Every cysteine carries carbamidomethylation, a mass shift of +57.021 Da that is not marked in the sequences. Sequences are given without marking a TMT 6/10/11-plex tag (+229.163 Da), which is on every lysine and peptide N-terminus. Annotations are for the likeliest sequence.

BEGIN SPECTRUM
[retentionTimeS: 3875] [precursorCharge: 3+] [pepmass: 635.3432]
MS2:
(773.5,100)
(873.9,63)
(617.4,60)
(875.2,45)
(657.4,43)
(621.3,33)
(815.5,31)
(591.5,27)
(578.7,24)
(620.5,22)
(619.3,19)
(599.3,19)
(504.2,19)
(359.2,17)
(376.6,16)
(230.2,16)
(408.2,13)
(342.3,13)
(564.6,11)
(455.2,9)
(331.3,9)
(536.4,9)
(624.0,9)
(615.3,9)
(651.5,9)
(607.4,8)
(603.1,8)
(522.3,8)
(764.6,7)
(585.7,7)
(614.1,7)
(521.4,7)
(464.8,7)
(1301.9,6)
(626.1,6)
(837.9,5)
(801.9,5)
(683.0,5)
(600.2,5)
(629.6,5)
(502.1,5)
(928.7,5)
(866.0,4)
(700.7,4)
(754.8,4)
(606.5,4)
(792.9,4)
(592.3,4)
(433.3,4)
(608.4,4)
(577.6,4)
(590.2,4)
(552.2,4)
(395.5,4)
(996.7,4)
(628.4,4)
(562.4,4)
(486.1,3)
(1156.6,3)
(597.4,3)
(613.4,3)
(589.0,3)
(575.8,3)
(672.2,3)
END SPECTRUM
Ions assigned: y1 +K at 376.6 | y2 +Q at 504.2 | y3 +S at 591.5 | y7^2 at 552.2 | y8^2 +T at 603.1 | y9 +P at 1301.9 | y9^2 at 651.5 | y11^2 +PF at 773.5 | b1 +E at 359.2 | b8^2 at 589.0 | b9^2 +D(+21.98) at 657.4 | a1 at 331.3 | precursor-H2O^3 at 629.6 | y3 M+1 at 592.3
Sequence: EPFPTIYVDSQK and a sodium ion in place of a proton (+21.982 Da), position not fixed by the fragments (prob. 90%)
Precursor neutral mass: 1903.008 Da

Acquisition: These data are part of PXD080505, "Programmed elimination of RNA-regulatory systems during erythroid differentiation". The study covers Homo sapiens and Mus musculus. Proteins were digested with trypsin. How were the ions fragmented? By CID. Low-resolution MS/MS; allow 0.5 m/z on fragment masses.